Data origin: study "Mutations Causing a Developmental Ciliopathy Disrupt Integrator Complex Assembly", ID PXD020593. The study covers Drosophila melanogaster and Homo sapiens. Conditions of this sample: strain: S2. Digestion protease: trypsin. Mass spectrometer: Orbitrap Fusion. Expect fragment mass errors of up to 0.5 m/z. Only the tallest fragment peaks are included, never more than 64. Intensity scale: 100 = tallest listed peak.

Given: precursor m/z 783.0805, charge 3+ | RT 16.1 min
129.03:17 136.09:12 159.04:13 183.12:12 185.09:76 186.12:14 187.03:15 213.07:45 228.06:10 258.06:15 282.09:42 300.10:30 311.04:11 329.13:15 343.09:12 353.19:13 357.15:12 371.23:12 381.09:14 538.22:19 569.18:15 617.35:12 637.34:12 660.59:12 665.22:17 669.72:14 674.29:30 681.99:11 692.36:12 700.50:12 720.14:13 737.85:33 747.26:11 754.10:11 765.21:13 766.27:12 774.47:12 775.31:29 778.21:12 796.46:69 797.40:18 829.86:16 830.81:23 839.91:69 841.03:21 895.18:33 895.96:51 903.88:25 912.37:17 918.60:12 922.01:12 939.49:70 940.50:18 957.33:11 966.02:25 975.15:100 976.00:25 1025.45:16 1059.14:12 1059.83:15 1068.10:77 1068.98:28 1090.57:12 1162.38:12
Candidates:
1. IVSVAAQSPSSSAHLHTPETSLK, probability 0.99
Modified residues: none
Elemental formula: C101H167N29O35
Theoretical neutral mass: 2346.2179 Da
Precursor mass error: +0.7 ppm
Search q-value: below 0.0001
Source protein: IP13307p (CG15415, Q4V527)
Observed mass: 2346.220 Da
Order not shown by the fragments: I1-V2, P9-S12, A13-H14, P18-K23
Ions assigned: 129.03 y1-H2O+ | 185.09 a2+ | 213.07 b2+ | 282.09 b3-H2O+ | 300.10 b3+ | 329.13 y3-H2O+ | 371.23 a4+ | 617.35 y11++ | 674.29 y6+ | 775.31 y7+ | 796.46 y15++ | 839.91 y16++ | 903.88 y17++ | 912.37 y8+ | 939.49 y18++ | 966.02 y19-H2O++ | 975.15 y19++ | 1025.45 y9+ | 1059.14 y21-H2O++ | 1068.10 y21++